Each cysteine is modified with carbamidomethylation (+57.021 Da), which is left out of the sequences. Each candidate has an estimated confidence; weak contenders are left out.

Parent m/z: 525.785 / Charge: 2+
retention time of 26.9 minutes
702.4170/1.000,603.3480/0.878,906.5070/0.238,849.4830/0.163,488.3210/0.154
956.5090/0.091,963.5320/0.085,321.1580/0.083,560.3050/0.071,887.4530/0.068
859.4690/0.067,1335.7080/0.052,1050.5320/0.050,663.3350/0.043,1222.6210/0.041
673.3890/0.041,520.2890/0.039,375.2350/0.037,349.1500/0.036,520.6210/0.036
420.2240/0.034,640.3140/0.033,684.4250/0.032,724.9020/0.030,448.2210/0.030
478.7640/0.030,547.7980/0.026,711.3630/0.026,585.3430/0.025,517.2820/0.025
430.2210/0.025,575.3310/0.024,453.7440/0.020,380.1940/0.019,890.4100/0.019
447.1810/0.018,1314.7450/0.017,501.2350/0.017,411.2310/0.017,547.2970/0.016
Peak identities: [(321.1580, "a4"), (349.1500, "b4"), (375.2350, "y3"), (420.2240, "a5"), (448.2210, "b5"), (488.3210, "y4"), (585.3430, "y5-H2O"), (603.3480, "y5"), (702.4170, "y6"), (849.4830, "y7"), (906.5070, "y8"), (963.5320, "y9")]
Likeliest peptide: SGGFVDLTVR (0.99)
PTMs: none
Cleavages seen: 7 of 9
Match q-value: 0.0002
Neutral mass: 1049.555 Da
Residues the ladder does not order: T8-R10

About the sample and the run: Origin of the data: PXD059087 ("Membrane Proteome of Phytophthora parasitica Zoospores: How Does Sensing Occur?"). Origin (species): Phytophthora nicotianae. Recorded for this sample: material: zoospore flagella membrane fraction; time: zoospore stage; medium: V8 liquid medium, then 2% water agar for 7 days, zoospores released in water; extract: membrane-enriched (Mem-PER), SDS-PAGE gel band in-gel tryptic digest. enzyme=trypsin. Measurements were performed with timsTOF Pro as the instrument.